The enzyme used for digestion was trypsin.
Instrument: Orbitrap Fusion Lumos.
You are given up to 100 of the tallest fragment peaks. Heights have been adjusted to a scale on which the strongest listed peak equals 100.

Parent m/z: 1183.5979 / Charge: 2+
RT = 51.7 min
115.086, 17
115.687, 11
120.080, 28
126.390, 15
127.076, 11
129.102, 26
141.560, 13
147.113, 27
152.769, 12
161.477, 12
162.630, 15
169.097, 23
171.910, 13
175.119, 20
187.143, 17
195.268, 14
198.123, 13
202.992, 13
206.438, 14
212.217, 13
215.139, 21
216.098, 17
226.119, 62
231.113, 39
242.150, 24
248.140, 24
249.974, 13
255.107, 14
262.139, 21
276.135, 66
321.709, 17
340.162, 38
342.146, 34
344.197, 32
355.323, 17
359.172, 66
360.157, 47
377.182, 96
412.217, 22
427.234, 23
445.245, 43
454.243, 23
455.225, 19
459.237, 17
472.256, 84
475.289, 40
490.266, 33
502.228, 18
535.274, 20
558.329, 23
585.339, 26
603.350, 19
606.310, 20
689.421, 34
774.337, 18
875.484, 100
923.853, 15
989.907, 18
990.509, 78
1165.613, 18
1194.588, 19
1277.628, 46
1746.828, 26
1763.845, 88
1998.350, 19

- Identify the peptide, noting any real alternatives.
  QFTLLPQNFSAEN[Deamidated]GELTNTLK
Confidence: 99%
Runners-up: none

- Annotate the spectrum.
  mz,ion
147.11,y1+
475.29,y4+
689.42,y6+
875.48,y8+
990.51,y9+
1277.63,y12+
1763.85,y16+
276.14,b2+
377.18,b3+
490.27,b4+
603.35,b5+
129.10,y1-H2O+
558.33,y5-H2O+
1746.83,y16-NH3+
359.17,b3-H2O+
360.16,b3-NH3+
472.26,b4-H2O+
585.34,b5-H2O+
248.14,a2+
187.14,int TL-CO
198.12,int PQ-CO
215.14,int TL
216.10,int TN
226.12,int PQ
340.16,int PQN
120.08,imm. F

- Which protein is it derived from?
  Long-chain fatty acid--CoA ligase (CTI18_02570, A0A2G8IA38), residues 562 to 582; the same sequence is also encoded elsewhere (other genes: 12).

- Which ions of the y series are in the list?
  y1, y4, y6, y8, y9, y12 and y16.